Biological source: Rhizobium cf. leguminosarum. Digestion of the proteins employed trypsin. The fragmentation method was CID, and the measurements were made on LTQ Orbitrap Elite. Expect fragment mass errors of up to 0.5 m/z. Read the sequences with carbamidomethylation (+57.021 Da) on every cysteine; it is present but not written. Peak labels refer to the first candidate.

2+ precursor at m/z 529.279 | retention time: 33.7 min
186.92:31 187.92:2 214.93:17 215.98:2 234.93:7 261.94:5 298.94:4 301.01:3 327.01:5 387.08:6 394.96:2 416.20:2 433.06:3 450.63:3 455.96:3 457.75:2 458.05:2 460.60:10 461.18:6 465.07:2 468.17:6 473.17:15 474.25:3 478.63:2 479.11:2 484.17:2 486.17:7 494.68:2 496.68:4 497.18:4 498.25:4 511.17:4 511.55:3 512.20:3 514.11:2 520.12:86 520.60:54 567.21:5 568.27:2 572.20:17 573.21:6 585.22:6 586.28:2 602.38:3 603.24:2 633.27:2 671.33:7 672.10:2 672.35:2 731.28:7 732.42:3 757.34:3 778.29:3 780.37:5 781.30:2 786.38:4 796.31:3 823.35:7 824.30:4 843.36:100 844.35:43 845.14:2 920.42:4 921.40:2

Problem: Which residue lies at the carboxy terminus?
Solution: Lysine (K)

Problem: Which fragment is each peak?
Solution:
- 843.36: y9
- 520.12: prec-H2O²⁺
- 844.35: y9 isotope
- 186.92: a2
- 572.20: y6
- 214.93: b2
- 473.17: y5
- 486.17: b5
- 671.33: y7
- 387.08: b4
- 573.21: y6 isotope
- 468.17: b5-H2O
- 585.22: b6
- 567.21: b6-H2O
- 796.31: b9-H2O
- 301.01: y3
- 474.25: y5 isotope
- 757.34: b8
- 416.20: y4
- 586.28: b6 isotope

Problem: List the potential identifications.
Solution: TIGDVVGDGPK
Conf.: 99%

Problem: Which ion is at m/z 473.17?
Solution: The ion y5 accounts for m/z 473.17: the last 5 residues (GDGPK), charge 1+.

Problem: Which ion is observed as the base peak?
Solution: m/z 843.36 is labelled y9, which refers to the last 9 residues (GDVVGDGPK), charge 1+.